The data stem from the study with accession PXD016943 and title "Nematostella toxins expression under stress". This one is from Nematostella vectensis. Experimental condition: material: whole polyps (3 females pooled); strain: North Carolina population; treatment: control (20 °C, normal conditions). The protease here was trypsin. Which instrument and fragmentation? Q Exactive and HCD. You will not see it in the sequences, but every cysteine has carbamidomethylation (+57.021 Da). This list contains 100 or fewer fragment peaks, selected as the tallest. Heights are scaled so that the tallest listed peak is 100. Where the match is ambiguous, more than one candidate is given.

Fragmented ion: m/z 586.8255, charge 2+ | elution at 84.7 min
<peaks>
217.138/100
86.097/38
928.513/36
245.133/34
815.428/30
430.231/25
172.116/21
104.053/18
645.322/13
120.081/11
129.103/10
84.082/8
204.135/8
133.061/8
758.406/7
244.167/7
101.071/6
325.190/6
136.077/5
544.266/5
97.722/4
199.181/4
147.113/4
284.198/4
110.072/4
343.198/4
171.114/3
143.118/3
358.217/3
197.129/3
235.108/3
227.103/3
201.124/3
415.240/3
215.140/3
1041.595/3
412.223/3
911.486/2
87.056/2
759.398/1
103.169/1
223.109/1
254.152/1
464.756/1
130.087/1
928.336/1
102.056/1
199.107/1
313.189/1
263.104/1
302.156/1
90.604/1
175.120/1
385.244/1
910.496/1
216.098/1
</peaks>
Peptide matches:
1. MILGLTNPEGK	99%
Calculated mass: 1171.6271 Da
Precursor error: +8.0 ppm
Share of listed intensity explained: 79%
Backbone bonds with an ion: 8 of 10
Species: Nematostella vectensis
Specificity: one end was not made by the enzyme
Order not shown by the fragments: T6-N7, P8-E9
What each peak is: imm(K-NH3) = 84.082; imm(L/I) = 86.097; imm(N) = 87.056; imm(E) = 102.056; imm(M) = 104.053; y1-H2O = 129.103; y1-NH3 = 130.087; LG-CO internal = 143.118; y1 = 147.113; LG internal = 171.114; LT-H2O internal = 197.129; PE-CO internal = 199.107; y2 = 204.135; LT internal = 215.140; TN internal = 216.098; a2 = 217.138; PE internal = 227.103; b2 = 245.133; ILG internal = 284.198; b3 = 358.217; LGLT internal = 385.244; y4-H2O = 412.223; b4 = 415.240; y4 = 430.231; y9 2+ = 464.756; y6 = 645.322; y7 = 758.406; y8 = 815.428; y9-H2O = 910.496; y9-NH3 = 911.486; y9 = 928.513; y10 = 1041.595